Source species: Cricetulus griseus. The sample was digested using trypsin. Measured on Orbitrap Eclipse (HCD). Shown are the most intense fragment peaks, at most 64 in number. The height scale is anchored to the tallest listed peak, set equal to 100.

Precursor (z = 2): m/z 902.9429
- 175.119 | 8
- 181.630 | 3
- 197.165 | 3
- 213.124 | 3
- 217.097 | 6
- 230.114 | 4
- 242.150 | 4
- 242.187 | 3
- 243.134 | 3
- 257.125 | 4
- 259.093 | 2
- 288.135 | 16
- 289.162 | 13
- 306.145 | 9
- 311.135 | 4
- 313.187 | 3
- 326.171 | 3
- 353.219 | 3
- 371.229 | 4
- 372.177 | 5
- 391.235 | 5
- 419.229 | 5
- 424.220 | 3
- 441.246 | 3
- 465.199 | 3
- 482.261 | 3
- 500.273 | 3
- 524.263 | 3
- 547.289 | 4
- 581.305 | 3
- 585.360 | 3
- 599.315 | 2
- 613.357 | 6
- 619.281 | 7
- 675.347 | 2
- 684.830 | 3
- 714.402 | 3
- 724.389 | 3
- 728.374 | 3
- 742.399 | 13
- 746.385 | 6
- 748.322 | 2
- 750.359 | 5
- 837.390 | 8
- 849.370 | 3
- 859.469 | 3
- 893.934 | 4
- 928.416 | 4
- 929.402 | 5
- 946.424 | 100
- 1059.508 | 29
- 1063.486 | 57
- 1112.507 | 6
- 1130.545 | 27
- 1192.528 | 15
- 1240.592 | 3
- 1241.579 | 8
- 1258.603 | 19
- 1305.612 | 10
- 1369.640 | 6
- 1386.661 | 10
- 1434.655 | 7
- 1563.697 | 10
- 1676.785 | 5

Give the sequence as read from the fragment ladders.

Precursor (2+) at m/z 902.9429: neutral mass 1803.871 Da.

Stepping through the y ions from the C-terminus, beginning from water plus a proton (19.018):
y1 175.119: +156.101 = R
y2 289.162: +114.043 = N
y? 619.281: +330.119 = an unread stretch
y? 748.322: +129.041 = E
y? 849.370: +101.048 = T
y? 946.424: +97.054 = P
y? 1059.508: +113.084 = L/I
y? 1130.545: +71.037 = A
y? 1258.603: +128.058 = Q
y? 1386.661: +128.058 = Q
Spacing between the final y ion and MH+: 418.22 = an unread stretch

b-ion ladder, read starting at the N-terminus, from a single proton (1.007):
b? 306.145: +305.138 = an unread stretch
b? 419.229: +113.084 = L/I
b? 547.289: +128.060 = Q
b? 675.347: +128.058 = Q
b? 746.385: +71.038 = A
b? 859.469: +113.084 = L/I

Together the steps give <305.138>LQQALPTE<330.119>NR, with each open stretch written as its mass. Read L as L or I.

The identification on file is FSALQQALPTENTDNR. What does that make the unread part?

Gap 305.138 -> FSA (305.138)
Gap 330.119 -> NTD (330.118)
The whole peptide comes to 1803.875 Da, against 1803.871 measured.

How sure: 90%
Assignments: y1 at 175.119, b2-H2O at 217.097, internal LQ at 242.150, internal QQ at 257.125, b3-H2O at 288.135, y2 at 289.162, b3 at 306.145, internal ALQ at 313.187, a4 at 391.235, b4 at 419.229, internal ALQQ at 441.246, y8-NH3^2 at 465.199, b5 at 547.289, y5 at 619.281, b6 at 675.347, y12-H2O^2 at 684.830, b7-H2O at 728.374, b7 at 746.385, y6 at 748.322, y7 at 849.370, b8 at 859.469, precursor-H2O^2 at 893.934, y8-H2O at 928.416, y8-NH3 at 929.402, y8 at 946.424, y9 at 1059.508, y10 at 1130.545, y11-H2O at 1240.592, y11-NH3 at 1241.579, y11 at 1258.603, y12-NH3 at 1369.640, y12 at 1386.661